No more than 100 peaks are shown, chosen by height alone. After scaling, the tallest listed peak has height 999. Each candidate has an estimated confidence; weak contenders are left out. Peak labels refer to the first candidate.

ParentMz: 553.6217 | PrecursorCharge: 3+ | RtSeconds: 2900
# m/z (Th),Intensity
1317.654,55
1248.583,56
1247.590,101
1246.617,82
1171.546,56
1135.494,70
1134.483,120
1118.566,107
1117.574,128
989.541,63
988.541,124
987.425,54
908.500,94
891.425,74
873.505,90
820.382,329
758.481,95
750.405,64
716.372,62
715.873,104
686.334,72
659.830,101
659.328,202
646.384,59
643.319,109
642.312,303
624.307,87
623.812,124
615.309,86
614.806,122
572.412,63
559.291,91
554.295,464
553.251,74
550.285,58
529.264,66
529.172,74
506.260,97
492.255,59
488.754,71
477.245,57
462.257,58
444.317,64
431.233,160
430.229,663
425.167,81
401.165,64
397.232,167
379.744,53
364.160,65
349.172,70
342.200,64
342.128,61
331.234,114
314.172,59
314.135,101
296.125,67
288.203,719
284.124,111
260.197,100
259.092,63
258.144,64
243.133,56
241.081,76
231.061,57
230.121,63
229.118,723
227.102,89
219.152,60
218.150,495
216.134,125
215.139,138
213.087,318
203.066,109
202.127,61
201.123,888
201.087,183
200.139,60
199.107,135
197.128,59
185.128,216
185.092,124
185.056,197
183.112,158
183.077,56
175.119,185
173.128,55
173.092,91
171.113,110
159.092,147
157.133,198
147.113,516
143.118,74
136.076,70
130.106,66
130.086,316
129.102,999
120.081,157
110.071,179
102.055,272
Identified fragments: y1+ (147.11) | y2+ (260.20) | y3+ (331.23) | y4+ (444.32) | y5+ (572.41) | y7+ (758.48) | y7++ (379.74) | y8+ (873.51) | y10+ (1117.57) | y10++ (559.29) | y11+ (1246.62) | y11++ (623.81) | y12+ (1317.65) | y12++ (659.33) | y13++ (715.87) | b2+ (229.12) | b3+ (342.20) | y1-H2O+ (129.10) | y1-NH3+ (130.09) | y10-H2O++ (550.29) | y11-H2O++ (614.81) | a2+ (201.12) | int. ELA (314.17) | imm. E (102.06) | y1-H2O+ isotope (130.11) | a2+ isotope (202.13) | b2+ isotope (230.12) | y11-H2O++ isotope (615.31) | y12++ isotope (659.83) | y13++ isotope (716.37)
Candidates: {"VELAEEDDGEKIAIK": 0.99}
Chemical formula: C71H119N17O28; Calculated monoisotopic mass: 1657.8410 Da; Error: +1.3 ppm; Share of listed intensity explained: 38%; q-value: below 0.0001; Protein match: Serine/threonine-protein kinase WNK1 (WNK1, Q9H4A3); Residues: 487-501; Organism: Homo sapiens

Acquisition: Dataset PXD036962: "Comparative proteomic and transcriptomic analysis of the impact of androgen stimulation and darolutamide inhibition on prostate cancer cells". organism=Homo sapiens. Sample details: strain: VCaP; material: prostate cancer cell line. Proteolysis was carried out with trypsin. The fragmentation method was HCD, and the measurements were made on Q Exactive Plus.